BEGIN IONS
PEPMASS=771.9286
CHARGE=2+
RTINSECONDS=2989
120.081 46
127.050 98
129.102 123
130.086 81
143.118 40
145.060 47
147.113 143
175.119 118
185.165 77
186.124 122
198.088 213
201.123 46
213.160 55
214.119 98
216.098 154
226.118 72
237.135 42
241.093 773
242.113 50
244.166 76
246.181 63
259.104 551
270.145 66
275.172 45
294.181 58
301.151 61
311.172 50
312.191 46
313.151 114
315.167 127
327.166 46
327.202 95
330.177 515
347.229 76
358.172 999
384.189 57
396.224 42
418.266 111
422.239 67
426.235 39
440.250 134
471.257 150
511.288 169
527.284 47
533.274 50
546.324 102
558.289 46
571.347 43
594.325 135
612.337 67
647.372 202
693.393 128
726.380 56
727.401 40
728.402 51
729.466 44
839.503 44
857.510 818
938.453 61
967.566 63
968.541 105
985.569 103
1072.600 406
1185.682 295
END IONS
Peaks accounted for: 147.113 is y_1 +K | 246.181 is y_2 +V | 347.229 is y_3 +T | 418.266 is y_4 +A | 546.324 is y_5 +Q | 647.372 is y_6 +T | 857.510 is y_8 +PL | 985.569 is y_9 +Q | 1072.600 is y_10 +S | 1185.682 is y_11 +L | 145.060 is b_1 +(carb)-T | 259.104 is b_2 +N | 358.172 is b_3 +V | 471.257 is b_4 +L | 558.289 is b_5 +S | 129.102 is y_1-H2O | 130.086 is y_1-NH3 | 839.503 is y_8-H2O | 967.566 is y_9-H2O | 968.541 is y_9-NH3 | 241.093 is b_2-H2O | 330.177 is a_3 | 185.165 is internal-VL-CO | 186.124 is internal-NV-CO | 198.088 is internal-SQ-H2O | 201.123 is internal-LS | 213.160 is internal-VL | 214.119 is internal-NV | 216.098 is internal-SQ | 226.118 is internal-QP | 294.181 is internal-PLT-H2O | 301.151 is internal-TQA | 312.191 is internal-PLT | 313.151 is internal-SQP | 327.202 is internal-NVL | 426.235 is internal-LSQP | 440.250 is internal-QPLT | 511.288 is internal-PLTQA | 612.337 is internal-PLTQAT
Top candidate: (carb)-TNVLSQPLTQATVK, 99%
Molecular formula: C66H115N19O23 | Mass error: +0.9 ppm | Share of listed intensity explained: 82% | Taxon: Homo sapiens | Precursor neutral mass: 1541.843 Da | Order not fixed by the main ion series: P7-L8

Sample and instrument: Sample source (organism): Homo sapiens. Sample conditions: clinical group: histologically normal; time: adult; material: monocytes; extract: basic reversed-phase peptide fractionation; method: basic reversed-phase fractionation, LTQ Orbitrap Elite; fraction: 15. Which fragmentation method? HCD.